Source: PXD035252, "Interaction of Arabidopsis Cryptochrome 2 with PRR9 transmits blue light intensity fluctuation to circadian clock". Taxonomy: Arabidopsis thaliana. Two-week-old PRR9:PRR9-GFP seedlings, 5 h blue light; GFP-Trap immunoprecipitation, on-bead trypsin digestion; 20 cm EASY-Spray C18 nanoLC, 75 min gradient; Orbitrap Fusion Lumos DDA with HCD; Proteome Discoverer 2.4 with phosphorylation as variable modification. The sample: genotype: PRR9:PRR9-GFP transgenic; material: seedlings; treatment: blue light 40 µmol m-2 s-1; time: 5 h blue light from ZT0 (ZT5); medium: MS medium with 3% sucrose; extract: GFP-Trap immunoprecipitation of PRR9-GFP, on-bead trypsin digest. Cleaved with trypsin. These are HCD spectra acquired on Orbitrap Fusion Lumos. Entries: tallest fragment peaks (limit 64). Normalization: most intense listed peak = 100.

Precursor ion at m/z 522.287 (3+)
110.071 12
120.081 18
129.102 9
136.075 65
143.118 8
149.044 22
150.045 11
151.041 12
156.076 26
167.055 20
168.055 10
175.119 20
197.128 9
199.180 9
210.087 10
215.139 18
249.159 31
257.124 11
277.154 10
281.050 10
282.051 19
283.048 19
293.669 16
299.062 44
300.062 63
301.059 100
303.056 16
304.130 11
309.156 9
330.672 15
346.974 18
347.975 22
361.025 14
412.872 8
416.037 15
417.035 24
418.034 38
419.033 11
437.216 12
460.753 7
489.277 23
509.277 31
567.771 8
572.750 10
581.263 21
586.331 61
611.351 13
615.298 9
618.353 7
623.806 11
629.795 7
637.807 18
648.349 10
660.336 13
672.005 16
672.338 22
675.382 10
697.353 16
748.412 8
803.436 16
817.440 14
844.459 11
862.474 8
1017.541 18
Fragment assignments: 156.076 -> y1 +H; 257.124 -> y2 +T; 611.351 -> y6; 748.412 -> y7 +H; 460.753 -> y9++ +TA; 1017.541 -> y10 +P; 509.277 -> y10++; 277.154 -> b2 +IY; 817.440 -> b8; 249.159 -> a2; 110.071 -> immonium H; 136.075 -> immonium Y
What it could be: {"IYTGIPTAHGALLTH": "likely"}
Observed mass: 1563.839 Da